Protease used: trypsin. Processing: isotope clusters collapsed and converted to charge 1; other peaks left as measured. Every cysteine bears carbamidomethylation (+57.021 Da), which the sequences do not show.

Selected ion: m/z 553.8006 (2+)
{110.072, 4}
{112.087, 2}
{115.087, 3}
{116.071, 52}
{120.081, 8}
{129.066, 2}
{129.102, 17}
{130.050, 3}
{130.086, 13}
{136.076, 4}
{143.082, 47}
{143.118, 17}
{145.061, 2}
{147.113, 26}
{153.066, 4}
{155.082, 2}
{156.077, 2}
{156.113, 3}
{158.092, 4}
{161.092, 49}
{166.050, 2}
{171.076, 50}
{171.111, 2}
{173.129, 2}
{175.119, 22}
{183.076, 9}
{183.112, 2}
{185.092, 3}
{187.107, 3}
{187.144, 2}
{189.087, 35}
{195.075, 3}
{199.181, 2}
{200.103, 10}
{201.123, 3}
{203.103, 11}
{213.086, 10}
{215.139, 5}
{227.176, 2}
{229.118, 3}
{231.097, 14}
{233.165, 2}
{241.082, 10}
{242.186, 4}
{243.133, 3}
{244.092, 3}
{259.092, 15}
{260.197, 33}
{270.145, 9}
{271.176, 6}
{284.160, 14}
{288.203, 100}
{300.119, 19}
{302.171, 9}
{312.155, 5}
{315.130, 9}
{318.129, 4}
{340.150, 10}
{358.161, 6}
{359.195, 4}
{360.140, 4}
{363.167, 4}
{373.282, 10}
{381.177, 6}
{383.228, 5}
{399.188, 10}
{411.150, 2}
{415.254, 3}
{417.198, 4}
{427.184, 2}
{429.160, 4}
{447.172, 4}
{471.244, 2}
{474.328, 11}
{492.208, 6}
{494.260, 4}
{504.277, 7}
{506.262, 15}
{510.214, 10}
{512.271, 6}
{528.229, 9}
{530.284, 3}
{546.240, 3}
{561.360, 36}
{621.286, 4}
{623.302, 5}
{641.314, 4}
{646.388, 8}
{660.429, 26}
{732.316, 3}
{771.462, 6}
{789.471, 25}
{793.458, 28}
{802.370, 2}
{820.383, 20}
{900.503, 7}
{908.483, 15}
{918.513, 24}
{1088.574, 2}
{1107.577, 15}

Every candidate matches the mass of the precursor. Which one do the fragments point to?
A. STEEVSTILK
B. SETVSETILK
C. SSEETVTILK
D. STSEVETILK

Candidate A.

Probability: 0.99
Fragment annotation: y1-H2O = 129.102, y1-NH3 = 130.086, y1 = 147.113, a2 = 161.092, b2-H2O = 171.076, b2 = 189.087, y2-H2O = 242.186, y2 = 260.197, internal STI-H2O = 284.160, b3-H2O = 300.119, internal STI = 302.171, b3 = 318.129, internal EEV-H2O = 340.150, internal EEV = 358.161, internal TEE = 360.140, y3 = 373.282, internal STIL = 415.254, internal EVST = 417.198, b4-H2O = 429.160, b4 = 447.172, y4 = 474.328, b5-H2O = 528.229, b5 = 546.240, y5 = 561.360, y6 = 660.429, y7-H2O = 771.462, y7 = 789.471, y8-H2O = 900.503, y8 = 918.513